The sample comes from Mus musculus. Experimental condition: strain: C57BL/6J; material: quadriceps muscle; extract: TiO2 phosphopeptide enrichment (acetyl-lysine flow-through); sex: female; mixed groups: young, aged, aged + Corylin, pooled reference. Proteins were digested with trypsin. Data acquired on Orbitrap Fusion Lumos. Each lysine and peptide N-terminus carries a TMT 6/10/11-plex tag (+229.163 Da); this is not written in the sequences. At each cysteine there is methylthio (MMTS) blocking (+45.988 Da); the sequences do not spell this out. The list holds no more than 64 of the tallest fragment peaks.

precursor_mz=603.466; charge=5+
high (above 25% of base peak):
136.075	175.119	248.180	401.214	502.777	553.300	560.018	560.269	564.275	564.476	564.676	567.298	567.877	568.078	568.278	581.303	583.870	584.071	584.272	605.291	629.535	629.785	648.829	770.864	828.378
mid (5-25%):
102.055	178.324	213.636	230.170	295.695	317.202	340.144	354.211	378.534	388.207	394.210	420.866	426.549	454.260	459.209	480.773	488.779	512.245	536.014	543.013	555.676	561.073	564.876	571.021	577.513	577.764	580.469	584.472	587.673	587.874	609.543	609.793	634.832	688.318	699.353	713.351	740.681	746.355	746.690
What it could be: {"SHPRPAEEYEDDAERRS[+79.9663]PT[+79.9663]PER": "99%"}
Modified residues: phosphorylation on S17 and phosphorylation on T19
Elemental formula: C116[13C]4H188N37[15N]O49P2
Matched intensity: 43%
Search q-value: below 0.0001
From protein: Titin (Ttn, A2ASS6)
Taxon: Mus musculus
Marked peaks:
y1: 175.119
y3: 401.214
y5 2+: 340.144
b1: 317.202
b2: 454.260
b4 2+: 354.211
b7 2+: 502.777
b8 2+: 567.298
b8 3+: 378.534
b9 2+: 648.829
b10 2+: 713.351
b11 2+: 770.864
b12 2+: 828.378
y5-H3PO4: 581.303
prec-H3PO4 5+: 583.870
immonium E: 102.055
immonium Y: 136.075
cleaved tag: 230.170
prec-H3PO4 5+ M+1: 584.071
prec-H3PO4 5+ M+2: 584.272
prec-H3PO4 5+ M+3: 584.472